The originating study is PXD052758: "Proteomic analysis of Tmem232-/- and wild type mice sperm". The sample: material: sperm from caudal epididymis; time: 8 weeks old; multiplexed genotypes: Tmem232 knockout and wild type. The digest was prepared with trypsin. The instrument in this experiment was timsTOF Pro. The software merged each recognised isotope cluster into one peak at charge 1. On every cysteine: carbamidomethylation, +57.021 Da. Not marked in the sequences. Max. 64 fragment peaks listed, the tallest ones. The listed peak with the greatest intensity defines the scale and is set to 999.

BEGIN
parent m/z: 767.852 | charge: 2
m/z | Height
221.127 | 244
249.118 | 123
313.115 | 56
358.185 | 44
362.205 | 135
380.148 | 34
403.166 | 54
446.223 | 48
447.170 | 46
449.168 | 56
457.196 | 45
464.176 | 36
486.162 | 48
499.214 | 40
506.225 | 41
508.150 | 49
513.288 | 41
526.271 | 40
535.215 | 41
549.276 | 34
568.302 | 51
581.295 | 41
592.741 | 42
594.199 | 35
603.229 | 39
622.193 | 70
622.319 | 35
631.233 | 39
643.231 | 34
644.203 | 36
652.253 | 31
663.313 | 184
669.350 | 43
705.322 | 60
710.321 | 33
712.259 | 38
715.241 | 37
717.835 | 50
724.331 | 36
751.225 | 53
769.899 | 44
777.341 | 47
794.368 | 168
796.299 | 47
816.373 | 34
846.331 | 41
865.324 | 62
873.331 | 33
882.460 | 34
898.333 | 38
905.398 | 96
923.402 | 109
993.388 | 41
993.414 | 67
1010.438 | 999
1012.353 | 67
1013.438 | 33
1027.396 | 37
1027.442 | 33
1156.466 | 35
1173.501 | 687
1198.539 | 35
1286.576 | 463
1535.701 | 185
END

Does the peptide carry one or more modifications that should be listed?
No, there is none to report.

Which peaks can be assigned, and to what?
* 1010.438 = y8
* 1173.501 = y9
* 1286.576 = y10
* 221.127 = a2
* 663.313 = y5
* 794.368 = y6
* 362.205 = b3
* 249.118 = b2
* 923.402 = y7
* 905.398 = y7-H2O
* 993.414 = y8-NH3
* 508.150 = int(SEMC)
* 777.341 = y6-NH3
* 1156.466 = y9-NH3

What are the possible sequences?
TFLYSEMCNKNK
Probability correct: 99%